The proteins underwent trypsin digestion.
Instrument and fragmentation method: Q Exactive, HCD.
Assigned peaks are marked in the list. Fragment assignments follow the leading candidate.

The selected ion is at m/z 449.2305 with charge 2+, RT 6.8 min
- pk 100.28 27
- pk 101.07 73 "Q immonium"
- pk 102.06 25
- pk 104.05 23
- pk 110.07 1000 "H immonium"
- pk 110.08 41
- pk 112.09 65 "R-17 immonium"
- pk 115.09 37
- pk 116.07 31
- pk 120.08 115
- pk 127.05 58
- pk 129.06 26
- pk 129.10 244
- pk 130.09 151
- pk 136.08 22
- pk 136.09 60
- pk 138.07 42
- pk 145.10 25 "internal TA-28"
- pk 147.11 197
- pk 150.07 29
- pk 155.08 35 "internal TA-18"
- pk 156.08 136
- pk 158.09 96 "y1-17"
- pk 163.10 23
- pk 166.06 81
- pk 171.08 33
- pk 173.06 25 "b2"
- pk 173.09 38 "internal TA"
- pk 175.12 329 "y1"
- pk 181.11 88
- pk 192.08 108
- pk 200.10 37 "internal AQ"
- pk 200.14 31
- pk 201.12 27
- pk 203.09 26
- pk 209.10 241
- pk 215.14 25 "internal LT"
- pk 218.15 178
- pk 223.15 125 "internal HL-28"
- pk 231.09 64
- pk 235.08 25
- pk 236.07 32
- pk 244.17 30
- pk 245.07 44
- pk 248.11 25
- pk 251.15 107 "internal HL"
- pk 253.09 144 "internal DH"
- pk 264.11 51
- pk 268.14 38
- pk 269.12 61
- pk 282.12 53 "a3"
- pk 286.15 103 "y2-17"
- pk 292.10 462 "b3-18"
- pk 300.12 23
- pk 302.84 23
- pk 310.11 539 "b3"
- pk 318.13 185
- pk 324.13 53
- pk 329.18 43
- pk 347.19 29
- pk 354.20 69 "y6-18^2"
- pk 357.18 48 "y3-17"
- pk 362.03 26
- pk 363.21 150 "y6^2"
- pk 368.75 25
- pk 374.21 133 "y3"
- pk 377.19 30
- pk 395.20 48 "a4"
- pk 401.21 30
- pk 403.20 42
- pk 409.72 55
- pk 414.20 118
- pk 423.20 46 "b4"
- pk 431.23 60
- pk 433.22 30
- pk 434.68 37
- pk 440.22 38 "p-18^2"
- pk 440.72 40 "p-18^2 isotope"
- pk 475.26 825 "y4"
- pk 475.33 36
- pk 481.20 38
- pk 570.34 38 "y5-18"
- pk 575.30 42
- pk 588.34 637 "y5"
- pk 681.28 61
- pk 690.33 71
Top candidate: GDHLTAQR
Conf.: near certain, 98%
Also possible: none
Elemental formula: C36H60N14O13 | Calculated mass: 896.4464 Da | Precursor error: +0.0 ppm | Cleavages seen: 5 of 7 | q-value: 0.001 | Observed mass: 896.446 Da